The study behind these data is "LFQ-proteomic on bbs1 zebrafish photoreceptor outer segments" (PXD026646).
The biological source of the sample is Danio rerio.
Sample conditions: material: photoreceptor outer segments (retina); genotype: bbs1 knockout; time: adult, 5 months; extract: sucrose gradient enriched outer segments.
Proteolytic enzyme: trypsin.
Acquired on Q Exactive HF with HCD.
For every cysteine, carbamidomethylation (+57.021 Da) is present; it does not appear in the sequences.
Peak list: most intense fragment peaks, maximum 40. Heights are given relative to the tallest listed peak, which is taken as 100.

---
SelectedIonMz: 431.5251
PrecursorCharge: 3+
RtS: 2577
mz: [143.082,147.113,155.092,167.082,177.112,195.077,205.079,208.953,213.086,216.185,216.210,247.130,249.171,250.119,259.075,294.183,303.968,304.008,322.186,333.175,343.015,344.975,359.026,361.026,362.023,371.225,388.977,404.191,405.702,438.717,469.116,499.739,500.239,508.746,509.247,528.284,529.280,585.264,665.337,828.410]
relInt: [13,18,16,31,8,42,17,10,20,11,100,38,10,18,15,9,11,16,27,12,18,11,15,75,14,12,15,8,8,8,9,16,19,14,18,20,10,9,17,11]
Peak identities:
y1 147.113
y2 294.183
y4 528.284
y5 665.337
y5++ 333.175
y6 828.410
y8++ 508.746
y6-H2O++ 405.702
y8-H2O++ 499.739
y8-NH3++ 500.239
b2-CH4SO 213.086
b2-H2O 259.075
y8++ isotope 509.247
Sequences that fit:
#1 EM[Oxidation]STYHSFFK, probability 99%
Chemical formula: C59H81N13O18S | Calculated monoisotopic mass: 1291.5543 Da | Share of listed intensity explained: 26% | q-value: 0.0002 | Species: Danio rerio | Measured neutral mass: 1291.553 Da